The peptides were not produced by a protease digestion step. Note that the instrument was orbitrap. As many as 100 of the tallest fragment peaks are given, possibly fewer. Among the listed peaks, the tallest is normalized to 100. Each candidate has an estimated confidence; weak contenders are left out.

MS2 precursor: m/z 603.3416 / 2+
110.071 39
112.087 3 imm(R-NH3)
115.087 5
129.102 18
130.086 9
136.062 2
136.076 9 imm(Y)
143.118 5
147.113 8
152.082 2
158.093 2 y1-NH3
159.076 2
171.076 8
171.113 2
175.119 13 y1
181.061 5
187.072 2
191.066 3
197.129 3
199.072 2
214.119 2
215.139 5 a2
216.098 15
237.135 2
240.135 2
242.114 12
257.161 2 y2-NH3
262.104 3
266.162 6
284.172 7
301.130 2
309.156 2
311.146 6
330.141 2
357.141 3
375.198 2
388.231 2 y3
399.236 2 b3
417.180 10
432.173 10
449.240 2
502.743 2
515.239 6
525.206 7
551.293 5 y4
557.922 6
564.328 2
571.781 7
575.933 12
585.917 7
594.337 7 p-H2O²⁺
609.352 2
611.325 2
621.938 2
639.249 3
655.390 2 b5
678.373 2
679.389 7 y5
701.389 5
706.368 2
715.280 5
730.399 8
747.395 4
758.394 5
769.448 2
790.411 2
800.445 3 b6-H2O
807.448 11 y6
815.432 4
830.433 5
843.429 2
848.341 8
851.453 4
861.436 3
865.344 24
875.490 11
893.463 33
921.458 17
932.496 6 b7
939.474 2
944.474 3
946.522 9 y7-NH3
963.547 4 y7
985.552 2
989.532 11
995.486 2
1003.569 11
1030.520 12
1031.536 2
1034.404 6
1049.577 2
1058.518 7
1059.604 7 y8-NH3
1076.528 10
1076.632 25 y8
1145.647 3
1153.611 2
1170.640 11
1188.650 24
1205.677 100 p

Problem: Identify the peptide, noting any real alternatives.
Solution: ELRQKYNVR (99%)

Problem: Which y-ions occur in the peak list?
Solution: y1, y3, y4, y5, y6, y7 and y8.

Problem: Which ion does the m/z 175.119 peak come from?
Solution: The peak at m/z 175.119 is y1: the last residue (R), charge 1+.

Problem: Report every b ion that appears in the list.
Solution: b3, b5 and b7.

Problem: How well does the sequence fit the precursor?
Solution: Using the theoretical m/z of 603.3411, one obtains an error of +0.8 ppm.